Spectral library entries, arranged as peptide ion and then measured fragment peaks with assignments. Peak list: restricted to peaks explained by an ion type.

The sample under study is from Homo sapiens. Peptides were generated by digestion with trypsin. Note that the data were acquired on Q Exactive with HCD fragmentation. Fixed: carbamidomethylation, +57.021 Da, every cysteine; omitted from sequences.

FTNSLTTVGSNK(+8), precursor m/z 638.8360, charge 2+
120.081	100	imm. F
203.103	24	internal TT
221.129	36	a2
249.124	22	b2
413.223	42	y4
512.290	18	y5
613.342	15	y6
714.386	50	y7
827.461	18	y8
914.504	18	y9
1011.505	13	y10-NH3
1028.538	17	y10
Match confidence: 99%

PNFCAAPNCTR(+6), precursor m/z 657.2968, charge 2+
212.103	85	b2
653.308	100	y5
724.342	47	y6
795.383	76	y7
955.406	41	y8
1102.487	43	y9
Match confidence: 99%